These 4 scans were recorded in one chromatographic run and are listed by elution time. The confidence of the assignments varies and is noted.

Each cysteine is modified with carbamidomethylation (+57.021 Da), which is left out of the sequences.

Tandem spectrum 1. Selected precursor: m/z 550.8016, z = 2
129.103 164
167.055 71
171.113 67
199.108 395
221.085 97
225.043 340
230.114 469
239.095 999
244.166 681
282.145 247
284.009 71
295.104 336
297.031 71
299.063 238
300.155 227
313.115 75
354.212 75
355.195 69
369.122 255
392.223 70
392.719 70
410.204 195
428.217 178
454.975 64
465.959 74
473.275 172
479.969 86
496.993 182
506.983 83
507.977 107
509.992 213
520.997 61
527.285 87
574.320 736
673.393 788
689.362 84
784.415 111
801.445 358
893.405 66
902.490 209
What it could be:
1. (ac)-GVTQVTTQPK (prob. 99%)
Mods: acetylation on the N-terminus
Theoretical neutral mass: 1099.5873 Da
Share of listed intensity explained: 60%
Source protein: mRNA-capping enzyme (RNGTT, O60942)
Protein positions: 240-249
Species: Homo sapiens
Ion assignments: 244.166 [y_2], 473.275 [y_4], 574.320 [y_5], 673.393 [y_6], 801.445 [y_7], 902.490 [y_8], 199.108 [b_2], 300.155 [b_3], 428.217 [b_4], 527.285 [b_5], 129.103 [y_1-H2O], 354.212 [y_3-H2O], 355.195 [y_3-NH3], 784.415 [y_7-NH3], 392.223 [y_7-H2O 2+], 392.719 [y_7-NH3 2+], 282.145 [b_3-H2O], 410.204 [b_4-H2O], 171.113 [a_2], 230.114 [int TQ]

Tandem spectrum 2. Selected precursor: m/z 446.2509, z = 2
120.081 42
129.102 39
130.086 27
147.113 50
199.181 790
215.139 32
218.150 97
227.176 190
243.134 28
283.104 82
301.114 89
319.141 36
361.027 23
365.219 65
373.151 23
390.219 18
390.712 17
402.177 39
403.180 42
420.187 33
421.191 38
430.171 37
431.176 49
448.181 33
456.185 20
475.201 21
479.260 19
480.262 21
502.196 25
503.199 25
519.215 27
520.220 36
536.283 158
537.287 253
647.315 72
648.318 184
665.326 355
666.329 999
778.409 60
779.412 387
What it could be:
1. LLEGNFAK (prob. 99%)
Mods: none
Theoretical neutral mass: 890.4862 Da
Share of listed intensity explained: 49%
Source protein: mRNA-capping enzyme (RNGTT, O60942)
Protein positions: 424-431
Species: Homo sapiens
Ion assignments: 147.113 [y_1], 218.150 [y_2], 365.219 [y_3], 479.260 [y_4], 536.283 [y_5], 665.326 [y_6], 778.409 [y_7], 227.176 [b_2], 129.102 [y_1-H2O], 130.086 [y_1-NH3], 647.315 [y_6-H2O], 199.181 [a_2], 215.139 [int LE-CO], 243.134 [int LE], 283.104 [int EGN-H2O], 301.114 [int EGN], 319.141 [int GNF], 448.181 [int EGNF], 120.081 [immonium F]

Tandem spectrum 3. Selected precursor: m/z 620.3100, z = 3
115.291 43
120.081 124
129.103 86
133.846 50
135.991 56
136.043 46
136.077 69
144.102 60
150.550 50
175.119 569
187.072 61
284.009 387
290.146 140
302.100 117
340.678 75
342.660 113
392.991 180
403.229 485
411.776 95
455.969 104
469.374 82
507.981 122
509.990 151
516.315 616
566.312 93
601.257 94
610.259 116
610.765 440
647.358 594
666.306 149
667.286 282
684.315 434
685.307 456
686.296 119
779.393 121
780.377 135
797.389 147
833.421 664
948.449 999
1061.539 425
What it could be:
1. MHLSNTLLDGEMIIDR via the M+1 peak (prob. 90%)
Mods: none
Theoretical neutral mass: 1856.9125 Da
Share of listed intensity explained: 65%
Source protein: mRNA-capping enzyme (RNGTT, O60942)
Protein positions: 335-350
Species: Homo sapiens
Ion assignments: 175.119 [y_1], 290.146 [y_2], 403.229 [y_3], 516.315 [y_4], 647.358 [y_5], 833.421 [y_7], 948.449 [y_8], 1061.539 [y_9], 684.315 [b_6], 342.660 [b_6 2+], 666.306 [b_6-H2O], 667.286 [b_6-NH3], 779.393 [b_7-H2O], 780.377 [b_7-NH3], 187.072 [int GE], 302.100 [int DGE]

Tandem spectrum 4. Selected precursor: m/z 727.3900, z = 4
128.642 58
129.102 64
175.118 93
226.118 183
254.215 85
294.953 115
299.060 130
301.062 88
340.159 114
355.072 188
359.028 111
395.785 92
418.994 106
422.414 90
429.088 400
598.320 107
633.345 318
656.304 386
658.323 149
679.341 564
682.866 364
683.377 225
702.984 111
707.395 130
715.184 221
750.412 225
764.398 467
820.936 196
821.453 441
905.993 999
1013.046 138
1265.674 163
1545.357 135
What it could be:
1. MGGEGLLPQNVGLLYVGGYERPFAQIK (prob. 60%)
Ion assignments: 1265.674 [y_11], 633.345 [y_11 2+], 682.866 [y_12 2+], 764.398 [y_13 2+], 820.936 [y_14 2+], 905.993 [y_16 2+], 750.412 [y_20 3+], 658.323 [b_7], 129.102 [y_1-H2O], 340.159 [int PQN]

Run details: organism=Homo sapiens. The sample was digested using trypsin. Peptides were fragmented with HCD.